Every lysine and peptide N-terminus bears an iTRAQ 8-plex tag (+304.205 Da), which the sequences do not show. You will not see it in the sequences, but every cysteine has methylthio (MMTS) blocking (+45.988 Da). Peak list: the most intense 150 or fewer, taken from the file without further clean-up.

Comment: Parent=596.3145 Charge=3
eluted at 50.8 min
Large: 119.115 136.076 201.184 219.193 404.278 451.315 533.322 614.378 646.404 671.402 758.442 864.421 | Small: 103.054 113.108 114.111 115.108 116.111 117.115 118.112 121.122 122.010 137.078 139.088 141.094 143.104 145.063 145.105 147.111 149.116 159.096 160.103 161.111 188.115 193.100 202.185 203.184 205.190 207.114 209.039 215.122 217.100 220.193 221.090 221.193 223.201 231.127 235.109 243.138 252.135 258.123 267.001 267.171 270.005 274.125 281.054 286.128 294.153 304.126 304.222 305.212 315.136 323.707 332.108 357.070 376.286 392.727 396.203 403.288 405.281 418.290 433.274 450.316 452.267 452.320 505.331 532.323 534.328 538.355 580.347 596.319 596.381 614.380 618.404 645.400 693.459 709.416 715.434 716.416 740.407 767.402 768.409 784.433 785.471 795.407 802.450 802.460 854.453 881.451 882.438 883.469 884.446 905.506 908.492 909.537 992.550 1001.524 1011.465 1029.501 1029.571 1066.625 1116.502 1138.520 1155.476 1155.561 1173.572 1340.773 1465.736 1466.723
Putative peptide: VELCSFSGYK
Posterior probability: 99%
Modified residues: only the fixed ones
Mass error: -2.1 ppm
Bonds covered: 9 of 9
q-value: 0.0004
Precursor neutral mass: 1785.922 Da
Order taken from the database: none
Identified fragments:
451.315	y1+ +K
614.380	y2+ +Y
671.402	y3+ +G
758.442	y4+ +S
905.506	y5+ +F
992.550	y6+ +S
404.278	b1+ +V
533.322	b2+ +E
646.404	b3+ +L
795.407	b4+ +C
882.438	b5+ +S
1029.501	b6+ +F
1173.572	b8+ +SG
864.421	b5-H2O+
1155.561	b8-H2O+
376.286	a1+
505.331	a2+
618.404	a3+
596.319	precursor+++
207.114	SF-CO internal
221.090	GY internal
235.109	SF internal
136.076	imm(Y)
305.212	tag ion
113.108	reporter ion
114.111	reporter ion
115.108	reporter ion
116.111	reporter ion
117.115	reporter ion
118.112	reporter ion
119.115	reporter ion
121.122	reporter ion
137.078	imm(Y) M+1
405.281	b1+ M+1
452.320	y1+ M+1
534.328	b2+ M+1

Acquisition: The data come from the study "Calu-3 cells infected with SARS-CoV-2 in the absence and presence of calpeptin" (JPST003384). Species sampled: Homo sapiens. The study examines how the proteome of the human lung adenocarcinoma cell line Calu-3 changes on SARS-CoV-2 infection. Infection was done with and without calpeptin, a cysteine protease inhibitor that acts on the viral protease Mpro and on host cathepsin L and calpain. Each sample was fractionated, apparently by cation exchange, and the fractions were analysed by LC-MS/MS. Conditions of this sample: strain: Calu-3; material: cells. For digestion, trypsin was used. Data acquired on TripleTOF 5600.